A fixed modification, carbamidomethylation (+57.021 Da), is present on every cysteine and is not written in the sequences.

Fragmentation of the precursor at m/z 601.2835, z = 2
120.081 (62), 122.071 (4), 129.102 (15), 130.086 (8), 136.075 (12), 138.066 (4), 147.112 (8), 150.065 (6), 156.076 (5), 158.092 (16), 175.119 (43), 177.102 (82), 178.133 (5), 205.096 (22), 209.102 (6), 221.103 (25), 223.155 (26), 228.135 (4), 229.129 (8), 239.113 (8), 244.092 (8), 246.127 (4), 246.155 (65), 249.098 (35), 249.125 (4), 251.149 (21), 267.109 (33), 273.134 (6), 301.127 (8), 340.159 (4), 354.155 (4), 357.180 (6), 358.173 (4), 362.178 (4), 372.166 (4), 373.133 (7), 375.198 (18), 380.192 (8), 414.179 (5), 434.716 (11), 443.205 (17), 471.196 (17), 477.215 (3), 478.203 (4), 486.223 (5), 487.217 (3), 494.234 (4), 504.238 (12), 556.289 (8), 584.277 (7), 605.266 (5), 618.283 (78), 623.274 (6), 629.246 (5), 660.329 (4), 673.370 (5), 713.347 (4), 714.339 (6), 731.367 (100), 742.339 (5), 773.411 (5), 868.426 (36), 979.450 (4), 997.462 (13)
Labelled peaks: immonium F (120.08), y1-NH3 (158.09), y1 (175.12), a2 (177.10), b2 (205.10), internal-HL-CO (223.16), internal-LN (228.14), y2-NH3 (229.13), internal-EH-CO (239.11), internal-NE (244.09), y2 (246.16), internal-EH-H2O (249.10), internal-HL (251.15), internal-EH (267.11), y6-H2O 2+ (357.18), y3-NH3 (358.17), internal-EHL-H2O (362.18), internal-NEE (373.13), y3 (375.20), internal-EHL (380.19), internal-FEH (414.18), y7 2+ (434.72), a4 (443.21), b4 (471.20), y4-NH3 (487.22), internal-EHLN (494.23), y4 (504.24), a5 (556.29), b5 (584.28), y5 (618.28), y6-NH3 (714.34), y6 (731.37), y7 (868.43), y8-H2O (979.45), y8 (997.46)
Interpretation: GFEHLNEEAR 0.99
Formula: C51H76N16O18
Calculated monoisotopic mass: 1200.5523 Da
Precursor error: +0.1 ppm
Explained intensity: 82%
Cleavages seen: 8 of 9
Order not fixed by the main ion series: G1-F2

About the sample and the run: Species listed for the study: Candida albicans and Proteus mirabilis HI4320. The sample: strain: HI4320; medium: KBM cell culture medium; treatment: none (unconditioned medium); time: 5 h. Proteins were cut into peptides with trypsin. Instrument used: Q Exactive HF.